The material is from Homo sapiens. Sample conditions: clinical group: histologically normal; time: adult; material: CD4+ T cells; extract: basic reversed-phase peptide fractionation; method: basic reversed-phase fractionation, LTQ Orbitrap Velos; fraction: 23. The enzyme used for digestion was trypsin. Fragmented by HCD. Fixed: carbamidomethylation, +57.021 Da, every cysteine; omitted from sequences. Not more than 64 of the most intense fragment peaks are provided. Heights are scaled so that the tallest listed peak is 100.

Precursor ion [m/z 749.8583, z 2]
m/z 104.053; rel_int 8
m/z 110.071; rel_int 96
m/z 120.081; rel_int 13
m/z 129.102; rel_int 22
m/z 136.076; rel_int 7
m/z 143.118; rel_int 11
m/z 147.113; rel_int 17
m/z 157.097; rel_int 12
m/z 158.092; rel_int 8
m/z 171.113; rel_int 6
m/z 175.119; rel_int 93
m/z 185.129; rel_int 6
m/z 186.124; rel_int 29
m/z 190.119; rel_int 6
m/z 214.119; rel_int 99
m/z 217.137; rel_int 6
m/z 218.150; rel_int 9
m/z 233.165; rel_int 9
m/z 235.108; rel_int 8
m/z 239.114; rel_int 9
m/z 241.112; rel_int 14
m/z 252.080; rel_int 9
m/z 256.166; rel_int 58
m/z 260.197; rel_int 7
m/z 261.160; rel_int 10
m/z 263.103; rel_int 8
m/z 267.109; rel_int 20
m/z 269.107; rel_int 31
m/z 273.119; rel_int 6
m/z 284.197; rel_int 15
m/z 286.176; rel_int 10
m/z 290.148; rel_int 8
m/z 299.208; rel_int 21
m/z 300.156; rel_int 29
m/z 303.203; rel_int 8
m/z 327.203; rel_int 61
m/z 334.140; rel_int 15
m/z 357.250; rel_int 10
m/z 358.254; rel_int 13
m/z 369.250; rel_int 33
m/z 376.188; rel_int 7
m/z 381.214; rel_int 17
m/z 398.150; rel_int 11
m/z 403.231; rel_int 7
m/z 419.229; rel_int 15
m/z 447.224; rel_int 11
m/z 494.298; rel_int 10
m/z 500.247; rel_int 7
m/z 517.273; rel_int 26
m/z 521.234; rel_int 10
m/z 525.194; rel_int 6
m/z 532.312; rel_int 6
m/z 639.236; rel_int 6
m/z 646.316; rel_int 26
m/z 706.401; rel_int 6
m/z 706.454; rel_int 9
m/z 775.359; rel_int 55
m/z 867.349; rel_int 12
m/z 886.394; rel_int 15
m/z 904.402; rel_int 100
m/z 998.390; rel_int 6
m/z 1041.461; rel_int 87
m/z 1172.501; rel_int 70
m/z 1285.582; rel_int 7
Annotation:
  104.053 imm(M)
  110.071 imm(H)
  158.092 y1-NH3
  175.119 y1
  186.124 a2
  214.119 b2
  239.114 internal HE-CO
  241.112 internal MH-CO
  267.109 internal HE
  269.107 internal MH
  273.119 y2-NH3
  290.148 y2
  299.208 a3
  327.203 b3
  398.150 internal MHE
  403.231 y3
  500.247 y4-NH3
  517.273 y4
  521.234 y8++
  525.194 internal HEEE
  646.316 y5
  775.359 y6
  886.394 y7-H2O
  904.402 y7
  1041.461 y8
  1172.501 y9
  1285.582 y10
Peptide call: (carb)-GLIMHEEENLDR
Chance of being right: 90%
Other contenders: none found
Calculated monoisotopic mass: 1497.6882 Da
Mass error: +9.2 ppm
Intensity explained: 67%
Cleavages seen: 10 of 11
Neutral mass: 1497.702 Da
Order not fixed by the main ion series: G1-L2